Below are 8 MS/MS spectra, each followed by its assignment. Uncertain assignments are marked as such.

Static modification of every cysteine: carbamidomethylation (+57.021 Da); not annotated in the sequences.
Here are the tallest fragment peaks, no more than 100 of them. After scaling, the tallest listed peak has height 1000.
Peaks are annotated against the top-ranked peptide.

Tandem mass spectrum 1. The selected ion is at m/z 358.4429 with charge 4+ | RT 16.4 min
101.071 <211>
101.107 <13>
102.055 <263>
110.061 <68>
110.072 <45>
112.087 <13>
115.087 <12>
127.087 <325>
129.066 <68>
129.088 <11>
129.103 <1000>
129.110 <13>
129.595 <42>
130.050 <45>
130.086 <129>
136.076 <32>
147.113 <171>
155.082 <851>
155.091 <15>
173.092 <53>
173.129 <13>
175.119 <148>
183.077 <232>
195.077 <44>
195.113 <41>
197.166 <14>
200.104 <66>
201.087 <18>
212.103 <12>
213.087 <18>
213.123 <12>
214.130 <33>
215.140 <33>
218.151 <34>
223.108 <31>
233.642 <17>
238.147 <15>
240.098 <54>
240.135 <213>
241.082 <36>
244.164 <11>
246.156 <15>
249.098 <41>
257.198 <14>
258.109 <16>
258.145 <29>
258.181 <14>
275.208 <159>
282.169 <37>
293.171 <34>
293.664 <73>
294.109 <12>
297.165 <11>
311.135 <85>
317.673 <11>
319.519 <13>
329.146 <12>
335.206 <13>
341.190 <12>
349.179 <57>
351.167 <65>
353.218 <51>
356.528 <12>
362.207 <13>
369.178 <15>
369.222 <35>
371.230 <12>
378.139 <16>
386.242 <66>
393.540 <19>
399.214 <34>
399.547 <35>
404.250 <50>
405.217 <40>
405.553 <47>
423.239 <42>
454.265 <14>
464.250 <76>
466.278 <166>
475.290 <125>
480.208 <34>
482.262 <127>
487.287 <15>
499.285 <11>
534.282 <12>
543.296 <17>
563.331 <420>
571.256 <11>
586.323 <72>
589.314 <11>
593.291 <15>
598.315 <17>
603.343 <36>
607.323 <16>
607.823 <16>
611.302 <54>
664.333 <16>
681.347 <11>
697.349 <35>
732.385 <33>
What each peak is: y1-H2O+ at 129.103, a1+ at 102.055, b2-H2O+ at 183.077, Q immonium at 101.071, y1+ at 147.113, y2+ at 275.208, y1-NH3+ at 130.086, y4+ at 475.290, b3-H2O+ at 311.135, y5-NH3++ at 293.664, y5-NH3+ at 586.323, y3-H2O+ at 386.242, a2+ at 173.092, int(EKL-H2O) at 353.218, y3+ at 404.250, y2-NH3++ at 129.595, y7++ at 423.239, y5+ at 603.343, y5-H2O++ at 293.171, y6+ at 732.385, b2+ at 201.087, y9-NH3++ at 543.296, y10-NH3++ isotope at 607.823, y10-NH3++ at 607.323, y8++ at 487.287, y4++ at 238.147, y2-NH3+ at 258.181, y2-H2O+ at 257.198, K immonium at 101.107, b3+ at 329.146, int(EKL) at 371.230, int(QEKL) at 499.285
Top candidate: EAQEKLEQAEKK (prob. 99%)
Calculated monoisotopic mass: 1429.7413 Da; From protein: Tropomyosin beta chain (TPM2, P07951); Neutral mass: 1429.742 Da

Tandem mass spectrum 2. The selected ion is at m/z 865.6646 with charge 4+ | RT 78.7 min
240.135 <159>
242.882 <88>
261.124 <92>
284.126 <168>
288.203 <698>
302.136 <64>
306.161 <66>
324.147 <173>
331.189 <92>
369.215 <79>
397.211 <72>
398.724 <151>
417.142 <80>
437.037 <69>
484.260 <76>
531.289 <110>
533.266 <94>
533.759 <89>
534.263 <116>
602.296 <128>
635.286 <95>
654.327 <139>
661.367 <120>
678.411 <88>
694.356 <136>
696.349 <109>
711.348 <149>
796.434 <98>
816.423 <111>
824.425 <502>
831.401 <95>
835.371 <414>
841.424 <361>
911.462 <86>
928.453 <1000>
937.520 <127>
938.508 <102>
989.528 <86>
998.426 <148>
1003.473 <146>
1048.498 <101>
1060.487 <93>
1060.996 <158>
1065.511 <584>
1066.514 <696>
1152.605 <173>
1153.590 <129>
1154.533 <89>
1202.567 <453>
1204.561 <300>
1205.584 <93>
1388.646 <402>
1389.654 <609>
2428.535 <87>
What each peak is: y7+ at 928.453, y2+ at 288.203, y8+ isotope at 1066.514, y10+ isotope at 1389.654, y8+ at 1065.511, y9+ at 1202.567, y10+ at 1388.646, y6+ at 841.424, int(WH) at 324.147, b12-H2O++ at 711.348, b11-NH3++ at 654.327, y5+ at 694.356, y4+ at 531.289, y8-NH3+ at 1048.498, y8++ at 533.266, b2+ at 261.124, int(WDD) at 417.142
Top candidate: YPIEHGIITNWDDM(ox)EKIWHHSFYNELR (prob. 70%); or YPIEHGIITNW(ox)DDMEKIWHHSFYNELR (prob. 15%)
The doubt is over which residue is modified.
Neutral mass: 3458.629 Da

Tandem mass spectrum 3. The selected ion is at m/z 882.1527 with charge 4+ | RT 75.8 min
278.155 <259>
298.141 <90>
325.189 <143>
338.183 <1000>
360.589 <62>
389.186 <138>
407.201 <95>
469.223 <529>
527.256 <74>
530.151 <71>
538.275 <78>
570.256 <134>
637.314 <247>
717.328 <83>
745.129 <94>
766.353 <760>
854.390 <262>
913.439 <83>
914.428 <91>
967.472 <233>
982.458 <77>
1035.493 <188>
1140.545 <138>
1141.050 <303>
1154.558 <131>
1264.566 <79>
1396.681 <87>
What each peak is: b3+ at 338.183, b7+ at 766.353, b4+ at 469.223, y6+ at 854.390, y2+ at 278.155, b6+ at 637.314, y7+ at 967.472, int(PLN) at 325.189, y3-H2O+ at 389.186, y4+ at 570.256, y3+ at 407.201, int(PAE) at 298.141, b8+ at 913.439, y5+ at 717.328, b9-H2O+ at 982.458
Top candidate: SHIMPAEFSSCPLNSDEEVNKWLHFYEMK (prob. 90%)
Calculated monoisotopic mass: 3524.5839 Da; From protein: Ester hydrolase C11orf54 (C11orf54, Q9H0W9); Neutral mass: 3524.582 Da

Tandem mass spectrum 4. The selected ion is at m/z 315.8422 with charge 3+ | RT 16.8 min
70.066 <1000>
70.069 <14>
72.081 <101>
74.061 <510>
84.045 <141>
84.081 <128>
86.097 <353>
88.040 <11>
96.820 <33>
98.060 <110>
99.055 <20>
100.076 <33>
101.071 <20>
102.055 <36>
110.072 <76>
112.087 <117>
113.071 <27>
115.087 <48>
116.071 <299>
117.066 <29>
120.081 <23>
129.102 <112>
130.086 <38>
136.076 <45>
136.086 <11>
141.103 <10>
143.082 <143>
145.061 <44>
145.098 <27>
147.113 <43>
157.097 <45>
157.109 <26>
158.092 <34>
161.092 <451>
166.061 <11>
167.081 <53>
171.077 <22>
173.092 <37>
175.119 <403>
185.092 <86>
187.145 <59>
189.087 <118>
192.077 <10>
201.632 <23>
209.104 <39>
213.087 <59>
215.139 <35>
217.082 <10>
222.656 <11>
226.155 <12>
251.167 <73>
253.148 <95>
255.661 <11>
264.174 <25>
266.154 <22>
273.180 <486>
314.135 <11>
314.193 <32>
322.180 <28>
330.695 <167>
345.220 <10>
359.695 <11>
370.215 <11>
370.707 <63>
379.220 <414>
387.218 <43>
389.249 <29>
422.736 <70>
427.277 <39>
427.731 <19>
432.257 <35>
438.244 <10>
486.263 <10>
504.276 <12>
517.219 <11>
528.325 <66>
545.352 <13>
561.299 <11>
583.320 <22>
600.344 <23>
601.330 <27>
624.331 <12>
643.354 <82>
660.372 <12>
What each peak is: P immonium at 70.066, a1+ at 74.061, y4++ at 273.180, a2+ at 161.092, y6++ at 379.220, y1+ at 175.119, L/I immonium at 86.097, y5++ at 330.695, b2+ at 189.087, R-NH3 immonium at 112.087, y6+++ at 253.148, int(SP) at 185.092, y5-NH3+ at 643.354, y7++ at 422.736, y4-NH3+ at 528.325, y6-NH3++ at 370.707, int(TL-CO) at 187.145, int(PD) at 213.087, int(SP-H2O) at 167.081, int(SP-CO) at 157.097, y3-NH3+ at 427.277, int(TL) at 215.139, y1-NH3+ at 158.092, y2-NH3+ at 314.193, y5-NH3++ at 322.180, y1-H2O+ at 157.109, y4-H2O++ at 264.174, b2-H2O+ at 171.077, int(PDTLR) at 583.320, y4+ at 545.352, D immonium at 88.040, int(PDT) at 314.135, y6-H2O++ at 370.215, y3++ at 222.656, int(DT) at 217.082
Top candidate: TSPDTLRR (prob. 99%)
Calculated monoisotopic mass: 944.5039 Da; From protein: Serine/arginine-rich splicing factor 2 (SRSF2, Q01130); Neutral mass: 944.505 Da

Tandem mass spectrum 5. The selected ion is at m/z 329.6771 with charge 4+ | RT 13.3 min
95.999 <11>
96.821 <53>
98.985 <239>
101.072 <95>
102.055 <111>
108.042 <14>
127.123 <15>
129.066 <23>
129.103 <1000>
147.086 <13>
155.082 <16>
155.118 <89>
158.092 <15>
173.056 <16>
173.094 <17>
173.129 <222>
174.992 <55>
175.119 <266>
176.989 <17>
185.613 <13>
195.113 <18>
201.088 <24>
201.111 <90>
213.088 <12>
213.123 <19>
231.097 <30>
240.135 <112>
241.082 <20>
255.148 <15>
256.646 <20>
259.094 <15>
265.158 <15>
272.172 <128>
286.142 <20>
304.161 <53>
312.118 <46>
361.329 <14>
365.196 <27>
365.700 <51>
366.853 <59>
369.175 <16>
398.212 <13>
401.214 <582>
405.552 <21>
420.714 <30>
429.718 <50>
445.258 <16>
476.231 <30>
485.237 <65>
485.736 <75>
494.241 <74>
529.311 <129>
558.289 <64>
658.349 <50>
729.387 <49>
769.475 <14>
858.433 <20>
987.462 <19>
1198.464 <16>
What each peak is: y3+ at 401.214, y1+ at 175.119, a2+ at 173.129, y4+ at 529.311, E immonium at 102.055, y3++ at 201.111, y8-H2O++ isotope at 485.736, y8++ at 494.241, y8-H2O++ at 485.237, y9++ at 558.289, y2+ at 304.161, y7++ at 429.718, b6+ at 658.349, y6+ at 729.387, y7-H2O++ at 420.714, int(EE-CO) at 231.097, y6++ at 365.196, int(EA) at 201.088, y10+++ at 405.552, y7+ at 858.433, int(EE-H2O) at 241.082, y4-NH3++ at 256.646, y8+ at 987.462, int(EA-CO) at 173.094, y1-NH3+ at 158.092, int(EE) at 259.094, y4++ at 265.158
Top candidate: TVKEEAEKPER (prob. 99%)
Calculated monoisotopic mass: 1314.6779 Da; From protein: Glucosidase 2 subunit beta (PRKCSH, P14314); Neutral mass: 1314.679 Da

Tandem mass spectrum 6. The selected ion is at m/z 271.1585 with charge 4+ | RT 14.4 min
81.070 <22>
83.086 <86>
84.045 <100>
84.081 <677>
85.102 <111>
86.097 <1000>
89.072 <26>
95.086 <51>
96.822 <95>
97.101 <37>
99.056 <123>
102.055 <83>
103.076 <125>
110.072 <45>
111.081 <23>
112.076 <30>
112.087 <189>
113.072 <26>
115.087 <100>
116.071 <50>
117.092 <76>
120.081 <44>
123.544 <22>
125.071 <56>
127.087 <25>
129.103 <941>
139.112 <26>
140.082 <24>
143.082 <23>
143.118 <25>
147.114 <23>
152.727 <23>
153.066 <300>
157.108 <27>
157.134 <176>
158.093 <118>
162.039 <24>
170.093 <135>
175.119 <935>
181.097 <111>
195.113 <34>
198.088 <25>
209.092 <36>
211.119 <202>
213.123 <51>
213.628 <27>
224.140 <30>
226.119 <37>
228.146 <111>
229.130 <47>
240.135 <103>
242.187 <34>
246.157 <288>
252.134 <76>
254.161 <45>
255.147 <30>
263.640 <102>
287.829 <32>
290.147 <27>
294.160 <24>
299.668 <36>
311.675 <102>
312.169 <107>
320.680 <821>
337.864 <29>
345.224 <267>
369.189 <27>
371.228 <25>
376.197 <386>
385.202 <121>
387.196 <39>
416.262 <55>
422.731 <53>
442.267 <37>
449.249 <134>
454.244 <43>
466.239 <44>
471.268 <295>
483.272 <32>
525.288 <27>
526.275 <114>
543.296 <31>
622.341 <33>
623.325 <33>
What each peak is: L/I immonium at 86.097, y1+ at 175.119, y5++ at 320.680, K-NH3 immonium at 84.081, y6-H2O++ at 376.197, R-NH3 immonium at 112.087, a2+ at 157.134, y7++ at 449.249, y6++ at 385.202, y1-NH3+ at 158.093, y4-NH3+ at 526.275, y5-NH3++ at 312.169, y5-H2O++ at 311.675, y4-NH3++ at 263.640, E-H2O immonium at 84.045, E immonium at 102.055, b4-NH3++ at 213.123, int(PR) at 254.161, int(PPRD) at 466.239, b4+ at 442.267, int(PP) at 195.113, int(LK) at 242.187, y5-NH3+ at 623.325, y5-H2O+ at 622.341, y4+ at 543.296, y4-H2O+ at 525.288, int(PRD) at 369.189, y2+ at 290.147, y1-H2O+ at 157.108, int(LKE) at 371.228
Top candidate: ALKEPPRDR (prob. 99%)
Calculated monoisotopic mass: 1080.6040 Da; From protein: Large ribosomal subunit protein uL11 (RPL12, P30050); Neutral mass: 1080.605 Da

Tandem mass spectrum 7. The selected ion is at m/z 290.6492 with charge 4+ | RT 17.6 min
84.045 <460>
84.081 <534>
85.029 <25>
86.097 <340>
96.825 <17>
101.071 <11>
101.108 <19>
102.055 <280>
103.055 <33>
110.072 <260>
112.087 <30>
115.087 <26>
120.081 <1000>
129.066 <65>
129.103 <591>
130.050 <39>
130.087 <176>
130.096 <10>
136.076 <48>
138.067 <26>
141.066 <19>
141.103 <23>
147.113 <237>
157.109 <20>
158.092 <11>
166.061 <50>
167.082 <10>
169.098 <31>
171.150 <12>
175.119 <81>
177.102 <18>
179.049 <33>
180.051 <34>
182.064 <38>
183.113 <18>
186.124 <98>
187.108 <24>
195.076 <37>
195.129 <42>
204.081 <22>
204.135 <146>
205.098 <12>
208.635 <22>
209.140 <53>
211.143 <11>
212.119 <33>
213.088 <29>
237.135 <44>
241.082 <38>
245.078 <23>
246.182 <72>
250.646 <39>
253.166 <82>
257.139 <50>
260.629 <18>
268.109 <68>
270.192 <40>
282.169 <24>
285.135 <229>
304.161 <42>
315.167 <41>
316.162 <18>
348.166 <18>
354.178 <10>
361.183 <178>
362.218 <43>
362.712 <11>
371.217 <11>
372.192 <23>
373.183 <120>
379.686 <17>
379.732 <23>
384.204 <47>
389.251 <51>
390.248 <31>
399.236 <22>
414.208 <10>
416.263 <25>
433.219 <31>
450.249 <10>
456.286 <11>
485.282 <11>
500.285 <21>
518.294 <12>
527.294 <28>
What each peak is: F immonium at 120.081, y1-H2O+ at 129.103, K-NH3 immonium at 84.081, E-H2O immonium at 84.045, E immonium at 102.055, H immonium at 110.072, y1+ at 147.113, b2+ at 285.135, y1-NH3+ at 130.087, y2+ at 204.135, y2-H2O+ at 186.124, y4+ at 389.251, a2+ at 257.139, b3+ at 384.204, y4++ at 195.129, y6-H2O++ at 315.167, y5-H2O++ at 250.646, y2-NH3+ at 187.108, y5-H2O+ at 500.285, K immonium at 101.108, y7-H2O++ at 379.686, y5+ at 518.294
Top candidate: FHVEEEGKGK (prob. 99%)
Calculated monoisotopic mass: 1158.5669 Da; From protein: Phosphoglycerate kinase 1 (PGK1, P00558); Neutral mass: 1158.568 Da

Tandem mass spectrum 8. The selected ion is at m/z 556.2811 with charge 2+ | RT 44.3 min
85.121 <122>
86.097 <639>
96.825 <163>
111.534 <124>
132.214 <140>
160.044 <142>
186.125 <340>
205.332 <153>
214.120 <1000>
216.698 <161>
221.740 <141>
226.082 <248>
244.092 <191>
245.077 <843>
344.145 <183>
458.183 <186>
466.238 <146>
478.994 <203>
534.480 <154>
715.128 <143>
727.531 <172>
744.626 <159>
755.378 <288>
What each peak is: L/I immonium at 86.097, y6+ at 755.378, b2-H2O+ at 226.082, b2+ at 244.092, y3+ at 466.238
Top candidate: QDIAFAYQR (prob. 55%)
Neutral mass: 1110.548 Da

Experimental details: Organism of origin: Homo sapiens. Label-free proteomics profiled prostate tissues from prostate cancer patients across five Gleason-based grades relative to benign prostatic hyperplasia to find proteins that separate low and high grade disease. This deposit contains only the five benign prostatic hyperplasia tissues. Proteins were cut into peptides with trypsin. The instrument was Q Exactive, and the fragmentation method was HCD.